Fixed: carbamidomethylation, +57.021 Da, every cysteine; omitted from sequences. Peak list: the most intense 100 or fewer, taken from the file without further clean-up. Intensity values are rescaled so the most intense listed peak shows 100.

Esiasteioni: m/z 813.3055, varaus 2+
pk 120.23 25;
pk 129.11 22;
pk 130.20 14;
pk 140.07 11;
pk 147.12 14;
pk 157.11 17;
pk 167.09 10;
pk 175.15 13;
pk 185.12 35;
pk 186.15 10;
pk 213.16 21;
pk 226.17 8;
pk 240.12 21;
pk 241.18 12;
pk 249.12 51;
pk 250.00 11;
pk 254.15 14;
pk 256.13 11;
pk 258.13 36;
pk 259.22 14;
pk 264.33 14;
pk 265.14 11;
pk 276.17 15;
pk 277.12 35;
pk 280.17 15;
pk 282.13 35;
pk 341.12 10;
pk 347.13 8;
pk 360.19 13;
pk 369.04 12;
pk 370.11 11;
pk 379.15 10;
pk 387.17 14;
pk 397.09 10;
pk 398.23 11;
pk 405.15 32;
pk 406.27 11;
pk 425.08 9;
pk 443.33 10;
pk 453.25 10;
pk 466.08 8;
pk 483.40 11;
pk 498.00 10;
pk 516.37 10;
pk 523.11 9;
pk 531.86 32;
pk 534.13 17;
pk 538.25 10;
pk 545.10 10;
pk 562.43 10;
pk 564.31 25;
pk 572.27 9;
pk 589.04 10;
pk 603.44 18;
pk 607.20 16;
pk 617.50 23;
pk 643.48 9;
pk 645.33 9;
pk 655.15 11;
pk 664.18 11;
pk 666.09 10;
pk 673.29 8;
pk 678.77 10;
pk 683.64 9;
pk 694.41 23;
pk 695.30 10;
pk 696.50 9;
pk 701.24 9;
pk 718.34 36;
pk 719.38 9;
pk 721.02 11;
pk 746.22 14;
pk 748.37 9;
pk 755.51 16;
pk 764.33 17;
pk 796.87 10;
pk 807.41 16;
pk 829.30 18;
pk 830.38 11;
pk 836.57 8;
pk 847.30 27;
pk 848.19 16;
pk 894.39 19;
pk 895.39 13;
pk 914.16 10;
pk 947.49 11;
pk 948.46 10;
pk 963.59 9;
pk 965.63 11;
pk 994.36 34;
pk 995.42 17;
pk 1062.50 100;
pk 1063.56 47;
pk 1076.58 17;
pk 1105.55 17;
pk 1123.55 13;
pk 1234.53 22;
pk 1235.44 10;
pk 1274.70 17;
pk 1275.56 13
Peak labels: 147.12 is y1 +K | 276.17 is y2 +E | 701.24 is y5 +S(ph)EE | 277.12 is b2 +FE | 129.11 is y1-H2O | 258.13 is y2-H2O | 718.34 is y6-H3PO4 | 847.30 is y7-H3PO4 | 664.18 is b5-NH3 | 249.12 is a2 | 387.17 is b3-H2O or y3-H2O | 405.15 is y3 or b3 | 534.13 is y4 or b4 | 994.36 is y8-H3PO4 or b8-H3PO4 | 1123.55 is y9-H3PO4 or b9-H3PO4 | 764.33 is p-H3PO4²⁺ | 719.38 is y6-H3PO4+i | 848.19 is y7-H3PO4+i
Interpretation: FEQEFEDS(ph)EEEK [99%]
Modifications: phosphorylation on S8
Formula: C66H93N14O32P
Bonds covered: 4 of 11
Protein: Ubiquitin carboxyl-terminal hydrolase 1 (UBP1, P25037)
Position in protein: 548-559
Order not fixed by the main ion series: F1-E2, Q3-D7, S8-E10

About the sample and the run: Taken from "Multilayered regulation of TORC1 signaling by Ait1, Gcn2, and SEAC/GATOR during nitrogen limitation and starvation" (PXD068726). The sample originates from Saccharomyces cerevisiae. Proteins reduced/alkylated (TCEP, iodoacetamide), digested with LysC then trypsin, C18 desalted, phosphopeptides enriched with Ti(IV)-IMAC (flow-through kept for total protein); label-free LC-MS/MS on Orbitrap Fusion Lumos. The digesting enzyme was trypsin. The instrument in this experiment was Orbitrap Fusion Lumos. Fragment tolerance: 0.5 m/z.